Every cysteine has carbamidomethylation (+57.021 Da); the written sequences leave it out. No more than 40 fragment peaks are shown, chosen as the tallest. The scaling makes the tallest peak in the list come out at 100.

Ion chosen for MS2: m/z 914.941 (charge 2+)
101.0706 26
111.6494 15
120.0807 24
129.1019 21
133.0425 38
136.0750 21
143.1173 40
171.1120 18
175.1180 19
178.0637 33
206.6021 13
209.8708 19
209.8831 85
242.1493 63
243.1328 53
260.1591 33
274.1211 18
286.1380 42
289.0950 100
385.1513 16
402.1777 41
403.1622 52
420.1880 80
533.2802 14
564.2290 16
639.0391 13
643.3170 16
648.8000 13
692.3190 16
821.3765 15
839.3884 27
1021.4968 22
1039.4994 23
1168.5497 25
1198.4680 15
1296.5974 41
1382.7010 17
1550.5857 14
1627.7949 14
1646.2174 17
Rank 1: GIDYDKFTVEQICQL
Assignment confidence: very strong, 99%
Competing matches: none found
PTMs: only the fixed ones; Molecular formula: C81H125N19O27S; Calculated mass: 1827.8713 Da; Intensity explained: 72%; Bonds covered: 10 of 14; Measured neutral mass: 1827.867 Da
Fragment assignments:
mz,ion
101.0706,Q immonium
120.0807,F immonium
133.0425,C(cam) immonium
136.0750,Y immonium
143.1173,a2
171.1120,b2
242.1493,y2-H2O
243.1328,y2-NH3
260.1591,y2
274.1211,int(IC)
286.1380,b3
289.0950,int(CQ)
402.1777,y3-H2O
403.1622,y3-NH3
420.1880,y3
533.2802,y4
564.2290,b5
648.8000,b11 2+
692.3190,b6
821.3765,b7-H2O
839.3884,b7
1021.4968,b9-H2O
1039.4994,b9
1168.5497,b10
1296.5974,b11

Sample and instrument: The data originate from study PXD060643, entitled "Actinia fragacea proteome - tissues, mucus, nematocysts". The sample derives from Actinia fragacea. The sample: extract: SDT buffer protein extract, trypsin digest. Digested with trypsin. Mass spectrometer used: Q Exactive HF.